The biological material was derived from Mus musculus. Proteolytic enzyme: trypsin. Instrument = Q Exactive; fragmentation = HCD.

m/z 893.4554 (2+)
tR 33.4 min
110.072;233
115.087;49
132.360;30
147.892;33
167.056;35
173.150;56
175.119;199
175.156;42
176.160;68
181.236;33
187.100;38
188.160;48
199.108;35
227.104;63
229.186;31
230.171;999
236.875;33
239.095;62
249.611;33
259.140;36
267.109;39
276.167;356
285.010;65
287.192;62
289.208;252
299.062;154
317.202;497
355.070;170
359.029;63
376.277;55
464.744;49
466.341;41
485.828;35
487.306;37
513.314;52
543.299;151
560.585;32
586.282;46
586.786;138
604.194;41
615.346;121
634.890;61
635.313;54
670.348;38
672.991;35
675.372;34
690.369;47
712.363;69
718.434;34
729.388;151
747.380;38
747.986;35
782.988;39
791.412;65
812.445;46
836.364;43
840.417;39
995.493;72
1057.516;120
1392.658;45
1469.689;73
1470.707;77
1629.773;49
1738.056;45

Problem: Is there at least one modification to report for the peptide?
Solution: Yes. Modification list: a TMT 6/10/11-plex tag on the N-terminus.

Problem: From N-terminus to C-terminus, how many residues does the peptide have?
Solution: It contains 13 residues.

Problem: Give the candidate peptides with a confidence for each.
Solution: (+229.16)-SPEFTHENPLETR, 0.99

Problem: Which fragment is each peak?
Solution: [(230.171, "cleaved tag"), (317.202, "b1"), (276.167, "y2"), (289.208, "a1"), (110.072, "imm H"), (175.119, "y1"), (729.388, "y6"), (543.299, "b3"), (615.346, "y5"), (1057.516, "b7"), (1469.689, "y12"), (995.493, "y8"), (712.363, "y6-17"), (791.412, "b5"), (227.104, "int PE"), (464.744, "b6^2"), (690.369, "b4"), (586.282, "b8^2"), (267.109, "int HE"), (840.417, "y7-18"), (259.140, "y2-17"), (199.108, "int PE-28")]

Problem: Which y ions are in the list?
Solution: y1, y2, y5, y6, y8 and y12.

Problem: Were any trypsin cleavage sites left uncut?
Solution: It has none.

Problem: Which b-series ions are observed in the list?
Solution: b1, b3, b4, b5, b6, b7 and b8.